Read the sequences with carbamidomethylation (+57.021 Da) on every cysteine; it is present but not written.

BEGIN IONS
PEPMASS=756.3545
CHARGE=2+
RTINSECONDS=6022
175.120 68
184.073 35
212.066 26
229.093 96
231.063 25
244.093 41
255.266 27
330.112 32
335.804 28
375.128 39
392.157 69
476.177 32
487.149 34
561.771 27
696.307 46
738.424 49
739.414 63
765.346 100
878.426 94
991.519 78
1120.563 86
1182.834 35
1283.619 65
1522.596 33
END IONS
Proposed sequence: NNYELICEDITK
Chance of being right: 90%
Molecular formula: C64H102N16O24S; Calculated monoisotopic mass: 1510.6974 Da; Matched intensity: 53%; Backbone bonds with an ion: 5 of 11; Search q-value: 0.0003; From protein: Mannosyltransferase A (mtfA, O67183); Protein positions: 24-35; Taxon: Aquifex aeolicus; Order taken from the database: C7-K12
Ions assigned:
ion	m/z
y6	765.346
b2	229.093
y7	878.426
y9	1120.563
y8	991.519
b3	392.157
y10	1283.619
b3-NH3	375.128
b2-NH3	212.066

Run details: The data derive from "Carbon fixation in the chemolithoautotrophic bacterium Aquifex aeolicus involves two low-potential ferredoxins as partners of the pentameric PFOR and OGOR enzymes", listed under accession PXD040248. Organism(s): Aquifex aeolicus. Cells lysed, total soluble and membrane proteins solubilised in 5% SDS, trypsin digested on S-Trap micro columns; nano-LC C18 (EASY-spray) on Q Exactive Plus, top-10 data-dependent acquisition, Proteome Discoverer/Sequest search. Enzyme: trypsin. MS/MS fragmentation: HCD.